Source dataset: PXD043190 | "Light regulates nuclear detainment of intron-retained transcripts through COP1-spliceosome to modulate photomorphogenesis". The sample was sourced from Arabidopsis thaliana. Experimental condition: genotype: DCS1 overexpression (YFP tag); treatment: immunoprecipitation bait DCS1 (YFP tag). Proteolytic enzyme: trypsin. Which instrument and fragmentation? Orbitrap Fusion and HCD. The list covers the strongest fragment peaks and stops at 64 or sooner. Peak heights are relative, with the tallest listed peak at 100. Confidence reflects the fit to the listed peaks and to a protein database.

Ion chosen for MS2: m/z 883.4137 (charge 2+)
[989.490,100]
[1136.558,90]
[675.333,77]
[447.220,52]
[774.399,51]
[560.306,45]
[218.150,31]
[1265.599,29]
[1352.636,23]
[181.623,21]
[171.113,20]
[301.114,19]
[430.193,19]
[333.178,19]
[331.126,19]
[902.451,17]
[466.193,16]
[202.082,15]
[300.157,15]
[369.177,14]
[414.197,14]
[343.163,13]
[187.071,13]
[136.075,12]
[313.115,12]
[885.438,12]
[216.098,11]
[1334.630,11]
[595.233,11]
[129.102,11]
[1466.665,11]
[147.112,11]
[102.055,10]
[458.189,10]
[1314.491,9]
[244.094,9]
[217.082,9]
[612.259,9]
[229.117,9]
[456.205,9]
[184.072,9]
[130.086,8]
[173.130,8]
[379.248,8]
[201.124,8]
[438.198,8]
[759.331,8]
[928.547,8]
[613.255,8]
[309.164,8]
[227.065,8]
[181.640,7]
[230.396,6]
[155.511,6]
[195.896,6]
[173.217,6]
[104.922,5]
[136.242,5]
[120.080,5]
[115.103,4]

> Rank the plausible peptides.
LGENSEFSQVDINDAK
Probability correct: 0.99

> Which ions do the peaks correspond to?
102.055 [immonium E] | 120.080 [immonium F] | 129.102 [y1-H2O] | 130.086 [y1-NH3] | 147.112 [y1] | 171.113 [b2] | 184.072 [int(NS-H2O)] | 187.071 [int(GE)] | 201.124 [y2-NH3] | 202.082 [int(NS)] | 216.098 [int(SQ)] | 217.082 [int(SE)] | 218.150 [y2] | 229.117 [int(DI)] | 244.094 [int(EN)] | 300.157 [b3] | 301.114 [int(GEN)] | 313.115 [int(ENS-H2O)] | 331.126 [int(ENS)] | 333.178 [y3] | 343.163 [int(QVD)] | 414.197 [b4] | 430.193 [y4-NH3] | 447.220 [y4] | 458.189 [int(DIND)] | 560.306 [y5] | 612.259 [b6-H2O] | 613.255 [b6-NH3] | 675.333 [y6] | 759.331 [b7-H2O] | 774.399 [y7] | 885.438 [y8-NH3] | 902.451 [y8] | 989.490 [y9] | 1136.558 [y10] | 1265.599 [y11] | 1334.630 [y12-H2O] | 1352.636 [y12] | 1466.665 [y13]

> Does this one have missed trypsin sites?
Missed sites: 0.